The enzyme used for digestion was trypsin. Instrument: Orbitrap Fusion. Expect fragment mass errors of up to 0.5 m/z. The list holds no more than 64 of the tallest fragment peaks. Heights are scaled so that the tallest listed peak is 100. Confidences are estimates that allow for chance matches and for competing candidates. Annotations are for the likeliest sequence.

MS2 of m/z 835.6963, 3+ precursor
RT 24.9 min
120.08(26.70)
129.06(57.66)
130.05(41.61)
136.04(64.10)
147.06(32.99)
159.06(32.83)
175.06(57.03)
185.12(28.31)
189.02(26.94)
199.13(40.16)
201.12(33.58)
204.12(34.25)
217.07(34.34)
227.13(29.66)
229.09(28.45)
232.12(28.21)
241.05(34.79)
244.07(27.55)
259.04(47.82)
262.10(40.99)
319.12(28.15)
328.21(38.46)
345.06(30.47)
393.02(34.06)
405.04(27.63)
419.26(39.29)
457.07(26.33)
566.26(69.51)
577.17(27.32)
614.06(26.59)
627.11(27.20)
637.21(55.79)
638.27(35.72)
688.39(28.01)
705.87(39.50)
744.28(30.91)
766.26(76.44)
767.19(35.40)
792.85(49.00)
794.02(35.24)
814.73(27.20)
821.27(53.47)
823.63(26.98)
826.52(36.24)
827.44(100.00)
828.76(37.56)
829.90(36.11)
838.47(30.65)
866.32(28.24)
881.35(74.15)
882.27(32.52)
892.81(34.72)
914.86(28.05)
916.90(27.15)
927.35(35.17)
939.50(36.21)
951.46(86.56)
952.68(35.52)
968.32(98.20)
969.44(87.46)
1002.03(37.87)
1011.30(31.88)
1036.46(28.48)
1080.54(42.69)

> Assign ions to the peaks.
175.06 (y1), 419.26 (y3), 566.26 (y4), 637.21 (y5), 319.12 (y5^2), 766.26 (y6), 881.35 (y7), 968.32 (y8), 951.46 (y16^2), 1080.54 (y18^2), 792.85 (y20^3), 217.07 (b2), 457.07 (b4-H2O), 189.02 (a2), 120.08 (F immonium), 767.19 (y6 13C), 882.27 (y7 13C)

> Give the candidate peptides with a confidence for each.
ESEEEPQHVDEDLSDEAFIMR
ID confidence: 99%

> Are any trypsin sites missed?
It has none.